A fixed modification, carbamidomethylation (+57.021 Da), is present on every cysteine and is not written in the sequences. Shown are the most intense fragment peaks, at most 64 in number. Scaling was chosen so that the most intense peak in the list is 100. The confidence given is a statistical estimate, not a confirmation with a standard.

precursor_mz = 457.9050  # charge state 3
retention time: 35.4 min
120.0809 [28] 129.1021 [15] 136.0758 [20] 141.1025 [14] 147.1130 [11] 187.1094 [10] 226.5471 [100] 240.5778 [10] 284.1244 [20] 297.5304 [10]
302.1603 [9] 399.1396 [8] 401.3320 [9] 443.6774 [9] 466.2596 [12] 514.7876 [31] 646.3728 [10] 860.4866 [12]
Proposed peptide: EDVPADVIEKEK (90%)
Modified residues: none | Formula: C59H98N14O23 | Precursor error: +0.2 ppm | Intensity explained: 33% | Protein match: Elongation factor Ts (tsf, A0A7V4KC80) | Residues whose order the peaks leave open: E1-V3, D6-V7, I8-E11
Peak identities:
120.0809 [28](?) 129.1021 [15](y1-H2O) 136.0758 [20](?) 141.1025 [14](?) 147.1130 [11](y1) 187.1094 [10](?) 226.5471 [100](?) 240.5778 [10](?) 284.1244 [20](internal-PAD) 297.5304 [10](?)
302.1603 [9](?) 399.1396 [8](?) 401.3320 [9](?) 443.6774 [9](?) 466.2596 [12](y8(2+)) 514.7876 [31](y9(2+)) 646.3728 [10](y5) 860.4866 [12](y7)

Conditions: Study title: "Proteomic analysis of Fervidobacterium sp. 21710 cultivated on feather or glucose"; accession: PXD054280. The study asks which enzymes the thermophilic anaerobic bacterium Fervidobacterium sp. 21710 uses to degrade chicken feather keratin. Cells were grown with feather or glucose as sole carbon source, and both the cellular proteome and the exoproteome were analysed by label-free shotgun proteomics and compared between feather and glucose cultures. The sample: organism: Fervidobacterium sp; strain: DSM 21710; genome: CP126500. Digestion enzyme: trypsin. The instrument was Orbitrap Exploris 480.